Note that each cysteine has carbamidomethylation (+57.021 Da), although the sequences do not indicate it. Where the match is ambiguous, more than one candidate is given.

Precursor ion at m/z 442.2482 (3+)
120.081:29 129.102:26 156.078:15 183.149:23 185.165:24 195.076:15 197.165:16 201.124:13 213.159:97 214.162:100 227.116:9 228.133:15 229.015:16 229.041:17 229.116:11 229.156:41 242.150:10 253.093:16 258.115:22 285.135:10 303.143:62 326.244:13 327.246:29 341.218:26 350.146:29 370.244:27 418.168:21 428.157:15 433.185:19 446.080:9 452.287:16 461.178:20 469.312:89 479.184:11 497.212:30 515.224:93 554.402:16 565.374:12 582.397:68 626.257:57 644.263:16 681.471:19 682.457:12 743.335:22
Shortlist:
1. KIQVLVEPDHF - firm, 99%
Chemical formula: C62H97N15O17 | Explained intensity: 69% | Bonds covered: 7 of 10 | Protein: Galectin-3 (LGALS3, P17931) | Location: 199-209 | Order not shown by the fragments: K1-Q3, H10-F11
Matched peaks:
120.081 F immonium
185.165 internal VL-CO
201.124 internal VE-CO
213.159 internal VL
228.133 internal QV
229.116 internal VE
242.150 internal IQ
253.093 internal DH
258.115 y_4++
285.135 y_2-H2O
303.143 y_2
341.218 internal IQV
350.146 internal PDH
370.244 b_3
418.168 y_3
452.287 b_4-NH3
469.312 b_4
479.184 internal EPDH
497.212 y_4-H2O
515.224 y_4
554.402 a_5
565.374 b_5-NH3
582.397 b_5
626.257 y_5-H2O
644.263 y_5
681.471 b_6
743.335 y_6

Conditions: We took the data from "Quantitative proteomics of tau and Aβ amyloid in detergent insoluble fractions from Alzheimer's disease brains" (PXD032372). Taxonomy: Homo sapiens. Recorded for this sample: material: frontal cortex; clinical group: Alzheimer's disease. Protease used: Lys-N. Fragmentation was carried out by HCD, with Orbitrap Eclipse as the instrument.